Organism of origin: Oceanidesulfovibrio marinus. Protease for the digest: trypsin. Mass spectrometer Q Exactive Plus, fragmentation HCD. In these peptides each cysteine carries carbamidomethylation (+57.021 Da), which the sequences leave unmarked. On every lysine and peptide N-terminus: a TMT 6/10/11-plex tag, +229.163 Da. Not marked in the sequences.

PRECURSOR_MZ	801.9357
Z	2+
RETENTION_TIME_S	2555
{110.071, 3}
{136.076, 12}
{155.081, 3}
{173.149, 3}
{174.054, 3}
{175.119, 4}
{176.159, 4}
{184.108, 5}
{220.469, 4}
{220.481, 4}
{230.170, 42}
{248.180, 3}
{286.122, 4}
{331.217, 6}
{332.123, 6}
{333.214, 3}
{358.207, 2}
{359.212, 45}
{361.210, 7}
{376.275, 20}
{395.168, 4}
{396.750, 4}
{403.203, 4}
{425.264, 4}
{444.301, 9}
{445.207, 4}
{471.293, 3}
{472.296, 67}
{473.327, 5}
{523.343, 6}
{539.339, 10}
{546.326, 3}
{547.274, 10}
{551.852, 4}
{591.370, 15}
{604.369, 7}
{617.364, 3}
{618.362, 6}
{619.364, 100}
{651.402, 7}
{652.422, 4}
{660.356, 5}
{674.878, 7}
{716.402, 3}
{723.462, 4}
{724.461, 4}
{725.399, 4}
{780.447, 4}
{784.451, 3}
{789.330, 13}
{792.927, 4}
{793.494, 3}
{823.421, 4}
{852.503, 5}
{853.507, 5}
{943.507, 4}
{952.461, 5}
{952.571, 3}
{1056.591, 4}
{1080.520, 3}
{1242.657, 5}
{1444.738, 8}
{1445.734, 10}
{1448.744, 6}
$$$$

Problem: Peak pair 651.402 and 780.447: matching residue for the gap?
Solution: The peaks are 129.045 apart, matching glutamate (E) with residue mass 129.043.

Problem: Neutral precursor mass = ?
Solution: Taking the proton mass 1.00728 off the m/z and then multiplying by 2 gives 1601.857 Da.

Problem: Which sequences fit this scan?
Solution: MGELYEQFK (high)

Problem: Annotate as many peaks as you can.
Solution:
  136.076 immonium Y
  230.170 intact tag
  333.214 a1+
  361.210 b1+
  376.275 y1+
  523.343 y2+
  547.274 b3+
  651.402 y3+
  660.356 b4+
  780.447 y4+
  792.927 parent-H2O++
  823.421 b5+
  943.507 y5+
  952.461 b6+
  1056.591 y6+
  1080.520 b7+
  1242.657 y8+